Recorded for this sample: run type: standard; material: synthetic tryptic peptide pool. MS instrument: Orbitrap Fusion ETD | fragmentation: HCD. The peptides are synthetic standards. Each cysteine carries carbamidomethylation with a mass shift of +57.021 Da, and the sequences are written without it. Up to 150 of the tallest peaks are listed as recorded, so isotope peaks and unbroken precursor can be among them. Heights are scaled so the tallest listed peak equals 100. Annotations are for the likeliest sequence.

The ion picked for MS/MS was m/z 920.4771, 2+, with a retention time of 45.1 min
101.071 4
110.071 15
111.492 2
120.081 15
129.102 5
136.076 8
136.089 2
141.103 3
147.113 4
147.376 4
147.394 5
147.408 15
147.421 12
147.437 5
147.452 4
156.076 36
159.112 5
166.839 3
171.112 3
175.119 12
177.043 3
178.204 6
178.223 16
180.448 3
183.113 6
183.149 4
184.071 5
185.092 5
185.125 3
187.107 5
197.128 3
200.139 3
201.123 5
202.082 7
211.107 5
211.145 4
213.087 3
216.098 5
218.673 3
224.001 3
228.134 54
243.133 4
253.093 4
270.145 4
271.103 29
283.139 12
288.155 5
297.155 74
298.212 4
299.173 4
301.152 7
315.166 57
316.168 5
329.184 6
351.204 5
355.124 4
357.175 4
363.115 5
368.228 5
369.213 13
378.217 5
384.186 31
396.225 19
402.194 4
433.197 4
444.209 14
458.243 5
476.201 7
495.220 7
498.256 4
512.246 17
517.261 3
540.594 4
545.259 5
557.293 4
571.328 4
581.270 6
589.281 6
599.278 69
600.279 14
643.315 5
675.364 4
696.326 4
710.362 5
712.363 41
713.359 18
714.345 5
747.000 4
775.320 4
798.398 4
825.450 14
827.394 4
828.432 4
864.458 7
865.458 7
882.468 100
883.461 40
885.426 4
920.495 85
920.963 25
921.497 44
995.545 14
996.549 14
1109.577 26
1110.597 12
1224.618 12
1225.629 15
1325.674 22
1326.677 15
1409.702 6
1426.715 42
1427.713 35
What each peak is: immonium Q = 101.071 | immonium H = 110.071 | y1 = 156.076 | internal SV-CO = 159.112 | internal IG = 171.112 | internal VT-H2O = 183.113 | internal NS-H2O = 184.071 | internal SV = 187.107 | a2 = 200.139 | internal VT = 201.123 | internal NS = 202.082 | b2-NH3 = 211.107 | internal SQ = 216.098 | b2 = 228.134 | y2-H2O = 253.093 | internal SVT-H2O = 270.145 | y2 = 271.103 | internal NSV-H2O = 283.139 | internal SVT = 288.155 | b3-H2O = 297.155 | internal NSV = 301.152 | b3 = 315.166 | b3 isotope = 316.168 | internal LSQ = 329.184 | internal QLD = 357.175 | y3 = 384.186 | b4-H2O = 396.225 | internal NSVT = 402.194 | internal TDNI = 444.209 | y4-NH3 = 495.220 | b5-NH3 = 498.256 | y4 = 512.246 | y5-H2O = 581.270 | y5 = 599.278 | y5 isotope = 600.279 | y6 = 712.363 | y6 isotope = 713.359 | y15-NH3 2+ = 798.398 | y7 = 825.450 | b8-H2O = 827.394 | y8-H2O = 864.458 | y8-H2O isotope = 865.458 | y8 = 882.468 | y8 isotope = 883.461 | y9 = 995.545 | y9 isotope = 996.549 | y11 = 1224.618 | y11 isotope = 1225.629 | y12 = 1325.674 | y12 isotope = 1326.677 | y13-NH3 = 1409.702 | y13 = 1426.715 | y13 isotope = 1427.713
Proposed peptides:
  INSVTTDNIGLLSQLDH (confident)
Modified residues: none | Molecular formula: C78H130N22O29 | Theoretical neutral mass: 1838.9374 Da | Mass error: +1.2 ppm | Share of listed intensity explained: 67% | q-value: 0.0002 | Order not shown by the fragments: I1-N2, D7-N8